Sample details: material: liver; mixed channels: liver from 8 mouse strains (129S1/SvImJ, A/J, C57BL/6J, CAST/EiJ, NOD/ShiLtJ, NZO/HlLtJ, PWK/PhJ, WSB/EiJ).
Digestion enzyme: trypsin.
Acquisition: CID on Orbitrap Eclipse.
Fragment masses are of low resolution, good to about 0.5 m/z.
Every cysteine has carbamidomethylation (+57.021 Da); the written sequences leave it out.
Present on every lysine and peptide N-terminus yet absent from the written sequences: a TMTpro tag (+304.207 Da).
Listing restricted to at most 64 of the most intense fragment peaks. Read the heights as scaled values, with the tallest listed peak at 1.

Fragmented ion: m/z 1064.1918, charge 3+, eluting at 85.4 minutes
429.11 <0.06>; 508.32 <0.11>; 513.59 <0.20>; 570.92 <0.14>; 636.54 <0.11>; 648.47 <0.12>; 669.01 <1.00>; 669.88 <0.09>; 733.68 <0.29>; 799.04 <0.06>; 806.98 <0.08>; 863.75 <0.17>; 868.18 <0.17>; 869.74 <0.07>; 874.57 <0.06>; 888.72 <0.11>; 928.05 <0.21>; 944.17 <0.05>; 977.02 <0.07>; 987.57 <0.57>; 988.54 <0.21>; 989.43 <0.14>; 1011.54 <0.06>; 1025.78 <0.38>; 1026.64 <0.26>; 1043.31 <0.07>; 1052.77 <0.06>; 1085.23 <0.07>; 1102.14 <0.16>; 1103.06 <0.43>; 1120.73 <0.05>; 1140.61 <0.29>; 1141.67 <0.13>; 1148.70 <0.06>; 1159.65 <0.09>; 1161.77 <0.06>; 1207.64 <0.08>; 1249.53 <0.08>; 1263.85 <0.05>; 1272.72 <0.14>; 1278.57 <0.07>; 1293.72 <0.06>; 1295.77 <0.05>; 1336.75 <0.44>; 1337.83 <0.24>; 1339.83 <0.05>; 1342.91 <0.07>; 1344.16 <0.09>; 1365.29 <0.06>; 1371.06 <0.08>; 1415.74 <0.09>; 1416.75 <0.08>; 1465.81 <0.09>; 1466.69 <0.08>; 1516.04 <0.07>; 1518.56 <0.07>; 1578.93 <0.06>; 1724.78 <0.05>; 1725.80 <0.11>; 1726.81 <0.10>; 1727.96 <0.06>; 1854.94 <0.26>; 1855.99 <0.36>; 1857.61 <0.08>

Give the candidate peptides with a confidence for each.
DLDPELPSDEYFEPVDPEYQGK (0.99)

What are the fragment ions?
508.32 is y2, 513.59 is y6++, 570.92 is y7++, 636.54 is y3, 648.47 is b3, 669.01 is y9++, 733.68 is y10++, 806.98 is y11++, 863.75 is b12++, 874.57 is b5, 888.72 is y12++, 928.05 is b13++, 944.17 is y13-H2O++, 987.57 is b6, 988.54 is b6 M+1, 1025.78 is y6, 1026.64 is y6 M+1, 1140.61 is y7, 1141.67 is y7 M+1, 1336.75 is y9, 1337.83 is y9 M+1, 1415.74 is b10, 1416.75 is b10 M+1, 1465.81 is y10, 1466.69 is y10 M+1, 1578.93 is b11, 1725.80 is b12, 1726.81 is b12 M+1, 1854.94 is b13, 1855.99 is b13 M+1

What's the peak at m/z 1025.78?
The signal at m/z 1025.78 corresponds to y6, namely the last 6 residues (PEYQGK), charge 1+.

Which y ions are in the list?
y2, y3, y6, y7, y9, y10, y11 and y12.